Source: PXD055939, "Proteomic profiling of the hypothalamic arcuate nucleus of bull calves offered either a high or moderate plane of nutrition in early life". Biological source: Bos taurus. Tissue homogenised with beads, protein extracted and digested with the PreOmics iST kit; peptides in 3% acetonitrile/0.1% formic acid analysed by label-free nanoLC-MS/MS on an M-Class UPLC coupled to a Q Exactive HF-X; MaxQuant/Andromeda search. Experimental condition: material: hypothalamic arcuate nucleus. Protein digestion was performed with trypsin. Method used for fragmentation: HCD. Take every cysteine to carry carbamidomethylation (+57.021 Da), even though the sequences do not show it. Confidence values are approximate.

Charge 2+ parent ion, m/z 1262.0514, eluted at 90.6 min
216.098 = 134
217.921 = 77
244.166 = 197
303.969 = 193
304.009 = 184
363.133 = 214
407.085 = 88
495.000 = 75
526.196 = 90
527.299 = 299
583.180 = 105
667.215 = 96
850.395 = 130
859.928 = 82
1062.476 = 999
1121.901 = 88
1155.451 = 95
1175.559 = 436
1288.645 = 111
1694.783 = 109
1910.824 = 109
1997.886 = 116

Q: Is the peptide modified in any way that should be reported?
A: Modified: yes (oxidation on M3).

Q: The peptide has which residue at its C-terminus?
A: Lysine, i.e. K.

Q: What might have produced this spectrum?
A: {"SQM[Oxidation]YSTDYDQILPDCYPWPK": "secure, 99%"}

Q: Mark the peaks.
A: 216.098 [b_2] | 244.166 [y_2] | 363.133 [b_3] | 526.196 [b_4] | 527.299 [y_4] | 850.395 [y_6] | 1062.476 [y_8] | 1175.559 [y_9] | 1288.645 [y_10] | 1694.783 [y_13] | 1997.886 [y_16]

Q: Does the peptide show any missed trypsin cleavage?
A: There are none.

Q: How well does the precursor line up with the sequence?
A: That is an error of +4.5 ppm, since the calculated m/z is 1262.0458.